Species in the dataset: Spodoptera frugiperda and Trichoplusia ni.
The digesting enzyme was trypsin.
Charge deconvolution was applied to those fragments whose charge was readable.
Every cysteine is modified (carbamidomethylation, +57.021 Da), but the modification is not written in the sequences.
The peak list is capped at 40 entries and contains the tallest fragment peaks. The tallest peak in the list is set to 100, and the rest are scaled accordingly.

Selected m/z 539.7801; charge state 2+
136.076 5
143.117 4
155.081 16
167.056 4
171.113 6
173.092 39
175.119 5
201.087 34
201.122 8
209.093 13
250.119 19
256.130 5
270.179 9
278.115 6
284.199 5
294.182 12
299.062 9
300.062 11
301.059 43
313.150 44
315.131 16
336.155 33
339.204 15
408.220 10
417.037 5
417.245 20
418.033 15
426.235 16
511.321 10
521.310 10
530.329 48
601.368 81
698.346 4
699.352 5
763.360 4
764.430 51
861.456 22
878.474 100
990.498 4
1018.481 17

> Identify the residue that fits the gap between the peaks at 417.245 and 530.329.
That is a gap of 113.084, so it matches leucine or isoleucine (L/I) (residue mass 113.084).

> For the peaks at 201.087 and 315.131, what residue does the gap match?
Taking the difference yields 114.044, in agreement with asparagine (N), residue mass 114.043.

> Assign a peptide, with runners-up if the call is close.
AENYALLER, 99%

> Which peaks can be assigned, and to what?
175.119 is y1+ +R, 417.245 is y3+ +LE, 530.329 is y4+ +L, 601.368 is y5+ +A, 764.430 is y6+ +Y, 878.474 is y7+ +N, 201.087 is b2+ +AE, 315.131 is b3+ +N, 990.498 is y8-NH3+, 173.092 is a2+, 250.119 is internal NY-CO, 278.115 is internal NY, 136.076 is Imm-Y

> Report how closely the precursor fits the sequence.
The theoretical value, m/z 539.7800, yields a relative error of +0.2 ppm.

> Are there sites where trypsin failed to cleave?
Zero.

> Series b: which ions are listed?
b2 and b3.